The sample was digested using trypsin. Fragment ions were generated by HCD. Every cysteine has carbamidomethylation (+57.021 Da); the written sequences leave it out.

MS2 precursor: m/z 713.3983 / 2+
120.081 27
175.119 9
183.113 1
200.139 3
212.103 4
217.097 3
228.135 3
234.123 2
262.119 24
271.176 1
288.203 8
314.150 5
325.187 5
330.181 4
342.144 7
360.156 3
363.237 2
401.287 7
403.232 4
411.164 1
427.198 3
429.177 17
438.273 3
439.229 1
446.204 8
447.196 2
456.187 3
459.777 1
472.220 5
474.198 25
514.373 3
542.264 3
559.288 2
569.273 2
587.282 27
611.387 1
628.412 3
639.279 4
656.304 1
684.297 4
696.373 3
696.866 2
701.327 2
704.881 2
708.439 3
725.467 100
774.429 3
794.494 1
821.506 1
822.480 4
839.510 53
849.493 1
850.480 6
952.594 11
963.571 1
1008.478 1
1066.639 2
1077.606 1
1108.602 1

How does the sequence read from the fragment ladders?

From precursor m/z 713.3983 and charge 2+, the neutral mass comes to 1424.782 Da.

y series, C-terminal residue first, counted from water plus a proton (19.018):
y1 175.119: +156.101 = R
y2 288.203: +113.084 = L/I
y3 401.287: +113.084 = L/I
y4 514.373: +113.086 = L/I
y5 628.412: +114.039 = N
y6 725.467: +97.055 = P
y7 839.510: +114.043 = N
y8 952.594: +113.084 = L/I
y9 1066.639: +114.045 = N
The last y ion falls 359.15 short of MH+, which corresponds to a stretch that the mass alone does not identify

Reading the b ions from the N-terminus, with a proton (1.007) as the start:
b(n) 360.156: +359.149 = a stretch that the mass alone does not identify
b(n) 474.198: +114.042 = N
b(n) 587.282: +113.084 = L/I
b(n) 701.327: +114.045 = N

The steps fix [359.149]NLNPNLLLR, where a mass stands for residues that they leave open. Mass does not tell L from I, so L stands for either.

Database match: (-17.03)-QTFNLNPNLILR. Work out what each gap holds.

The gap of 359.149 is (-17.03)-QTF, calculated 359.148.
Total: 1424.778 Da calculated, 1424.782 Da from the precursor.

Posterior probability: 0.99
Annotation: Imm-F = 120.081, y1 = 175.119, int. NL-CO = 200.139, int. NP = 212.103, int. NL = 228.135, int. FN-CO = 234.123, int. FN = 262.119, y2-NH3 = 271.176, y2 = 288.203, int. LNP = 325.187, b3-H2O = 342.144, b3 = 360.156, y6++ = 363.237, y3 = 401.287, int. PNLI = 438.273, int. NLNP = 439.229, a4 = 446.204, b4-H2O = 456.187, b4 = 474.198, y4 = 514.373, a5 = 559.288, b5-H2O = 569.273, b5 = 587.282, y5-NH3 = 611.387, y5 = 628.412, b6-NH3 = 684.297, b6 = 701.327, parent-NH3++ = 704.881, y6-NH3 = 708.439, y6 = 725.467, y7-NH3 = 822.480, y7 = 839.510, y8 = 952.594, b9-NH3 = 1008.478, y9 = 1066.639